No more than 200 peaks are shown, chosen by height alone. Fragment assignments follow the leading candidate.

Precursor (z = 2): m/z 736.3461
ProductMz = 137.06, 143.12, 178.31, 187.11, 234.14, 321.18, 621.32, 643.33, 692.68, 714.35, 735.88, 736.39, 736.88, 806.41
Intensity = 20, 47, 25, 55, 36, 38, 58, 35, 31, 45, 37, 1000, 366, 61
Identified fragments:
234.14 → y2
321.18 → y3
621.32 → y7
806.41 → y9
143.12 → a2
187.11 → internal-VS
Ranked matches:
1. AVSNM[Oxidation]FGQSGGVSSK (confidence 90%)
Mods: oxidation on M5; Calculated mass: 1470.6773 Da; Error: +0.2 ppm; Matched intensity: 16%; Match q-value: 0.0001; Source protein: Uncharacterized protein LOC113494676 isoform X1 (LOC113494676, A0A7E5VKP1); Residues: 623-637; Order taken from the database: A1-F6, G7-Q8, S9-V12, S14-K15

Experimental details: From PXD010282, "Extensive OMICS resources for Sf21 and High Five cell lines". The study covers Spodoptera frugiperda and Trichoplusia ni. Experimental condition: strain: High Five; material: cells; extract: tryptic peptides, high pH reversed-phase prefractionated; method: MaxQuant Andromeda peak list, HCD FTMS. Digest: trypsin. Charge deconvolution was applied to those fragments whose charge was readable.